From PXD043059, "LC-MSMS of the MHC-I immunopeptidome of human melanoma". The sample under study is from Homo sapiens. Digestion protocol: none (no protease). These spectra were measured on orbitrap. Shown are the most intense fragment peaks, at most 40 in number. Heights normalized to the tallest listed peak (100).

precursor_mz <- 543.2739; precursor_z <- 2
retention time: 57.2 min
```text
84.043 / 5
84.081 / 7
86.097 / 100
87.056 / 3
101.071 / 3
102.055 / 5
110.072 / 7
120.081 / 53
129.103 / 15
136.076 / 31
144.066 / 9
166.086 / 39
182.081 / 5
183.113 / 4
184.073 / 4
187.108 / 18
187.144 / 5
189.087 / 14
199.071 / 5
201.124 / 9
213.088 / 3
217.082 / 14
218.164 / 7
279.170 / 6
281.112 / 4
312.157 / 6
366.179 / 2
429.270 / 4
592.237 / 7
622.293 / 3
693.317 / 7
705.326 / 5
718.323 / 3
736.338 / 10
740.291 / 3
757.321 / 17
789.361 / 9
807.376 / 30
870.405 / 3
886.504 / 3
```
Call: EVHQQNALF - secure, 99%
Mods: none
Calculated mass: 1084.5302 Da
Error: +2.8 ppm
Explained intensity: 59%
Cleavages seen: 5 of 8
Protein: Protein strawberry notch homolog 1 (SBNO1, A3KN83)
Order taken from the database: E1-H3
Fragment assignments: 84.043 [immonium E-H2O], 86.097 [immonium L/I], 87.056 [immonium N], 101.071 [immonium Q], 102.055 [a1], 110.072 [immonium H], 120.081 [immonium F], 166.086 [y1], 201.124 [a2], 279.170 [y2], 366.179 [b3], 622.293 [b5], 718.323 [b6-H2O], 736.338 [b6], 789.361 [b7-H2O], 807.376 [b7]